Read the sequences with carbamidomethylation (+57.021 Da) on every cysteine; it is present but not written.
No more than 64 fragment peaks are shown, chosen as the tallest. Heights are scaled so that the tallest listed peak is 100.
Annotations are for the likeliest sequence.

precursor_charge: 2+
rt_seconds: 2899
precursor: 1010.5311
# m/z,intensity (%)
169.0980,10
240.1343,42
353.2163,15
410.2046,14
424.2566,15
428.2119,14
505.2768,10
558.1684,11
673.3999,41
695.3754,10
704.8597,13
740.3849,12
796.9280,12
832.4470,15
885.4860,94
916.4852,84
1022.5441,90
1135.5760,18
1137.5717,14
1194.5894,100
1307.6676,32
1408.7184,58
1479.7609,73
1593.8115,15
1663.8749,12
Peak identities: {"y(7)": 673.3999, "y(9) +PD": 885.4860, "y(10) +H": 1022.5441, "y(11) +D": 1137.5717, "y(12) +G": 1194.5894, "y(13) +L": 1307.6676, "y(14) +T": 1408.7184, "y(14)++": 704.8597, "y(15) +A": 1479.7609, "y(15)++": 740.3849, "y(16)++ +L": 796.9280, "y(17) +A": 1663.8749, "y(17)++": 832.4470, "y(19)++ +PA": 916.4852, "b(5)": 428.2119, "b(12)": 1135.5760, "b(5)-H2O": 410.2046, "b(8)-H2O": 695.3754, "PA internal": 169.0980, "PAA internal": 240.1343, "PAAL internal": 353.2163, "PAALA internal": 424.2566}
Rank 1: STPAALATLGDHPDGGAITVR (firm)
Precursor error: +4.5 ppm
Explained intensity: 96%
Bond coverage: 11 of 20
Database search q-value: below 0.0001
Order not shown by the fragments: S1-T2, P3-A4, P13-D14, G15-R21

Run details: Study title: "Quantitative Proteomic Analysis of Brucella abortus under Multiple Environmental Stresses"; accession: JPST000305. This one is from Brucella abortus. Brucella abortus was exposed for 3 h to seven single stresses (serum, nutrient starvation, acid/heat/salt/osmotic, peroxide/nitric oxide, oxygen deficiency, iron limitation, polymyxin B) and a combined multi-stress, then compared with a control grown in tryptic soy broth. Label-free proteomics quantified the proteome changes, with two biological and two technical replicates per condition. Experimental condition: strain: 104-M; material: cells. The sample was digested using trypsin. Instrument for these spectra: Q Exactive.